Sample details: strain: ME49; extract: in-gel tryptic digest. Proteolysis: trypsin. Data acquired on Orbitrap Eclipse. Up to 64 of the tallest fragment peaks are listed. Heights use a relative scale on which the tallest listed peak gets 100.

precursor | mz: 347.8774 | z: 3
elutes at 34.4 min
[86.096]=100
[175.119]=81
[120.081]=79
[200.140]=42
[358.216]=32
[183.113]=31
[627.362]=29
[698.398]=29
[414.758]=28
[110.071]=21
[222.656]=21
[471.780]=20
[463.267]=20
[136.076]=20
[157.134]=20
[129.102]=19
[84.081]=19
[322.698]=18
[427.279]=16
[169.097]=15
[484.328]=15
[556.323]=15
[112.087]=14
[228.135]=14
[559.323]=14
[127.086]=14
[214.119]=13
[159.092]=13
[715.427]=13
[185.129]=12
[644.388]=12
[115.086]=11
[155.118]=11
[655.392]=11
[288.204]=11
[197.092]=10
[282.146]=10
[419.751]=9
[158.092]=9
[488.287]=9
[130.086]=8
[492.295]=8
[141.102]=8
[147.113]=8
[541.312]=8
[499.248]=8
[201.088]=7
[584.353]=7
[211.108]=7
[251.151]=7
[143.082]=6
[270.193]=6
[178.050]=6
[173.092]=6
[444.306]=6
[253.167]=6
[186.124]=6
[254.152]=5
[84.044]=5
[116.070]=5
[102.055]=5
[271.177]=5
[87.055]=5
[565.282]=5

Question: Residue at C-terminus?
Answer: Arginine, symbol R.

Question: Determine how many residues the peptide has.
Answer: Peptide length = 9 residues.

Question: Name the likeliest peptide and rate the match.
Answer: VNLAAELRR
How sure: 0.99
Alternatives: nothing close

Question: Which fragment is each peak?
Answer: immonium E-H2O = 84.044 | immonium L/I = 86.096 | immonium N = 87.055 | immonium E = 102.055 | immonium R-NH3 = 112.087 | int. AA-CO = 115.086 | int. AA = 143.082 | int. LA-CO = 157.134 | y_1-NH3 = 158.092 | int. AE-CO = 173.092 | y_1 = 175.119 | int. LA = 185.129 | a_2 = 186.124 | b_2-NH3 = 197.092 | int. NL-CO = 200.140 | int. AE = 201.088 | b_2 = 214.119 | y_3++ = 222.656 | int. NL = 228.135 | int. LR = 270.193 | y_5++ = 322.698 | y_6++ = 358.216 | y_7++ = 414.758 | y_3-NH3 = 427.279 | y_3 = 444.306 | y_8-NH3++ = 463.267 | y_8++ = 471.780 | y_4-NH3 = 556.323 | y_5-NH3 = 627.362 | y_5 = 644.388 | y_6-NH3 = 698.398 | y_6 = 715.427

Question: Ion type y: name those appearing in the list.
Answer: y1, y3, y5, y6, y7 and y8.

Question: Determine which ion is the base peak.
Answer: m/z 86.096 is due to immonium L/I, that is, the immonium ion of leucine or isoleucine.

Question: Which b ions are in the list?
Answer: b2.

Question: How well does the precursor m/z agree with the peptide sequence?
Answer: Against the calculated m/z of 347.8770, the error is +1.2 ppm.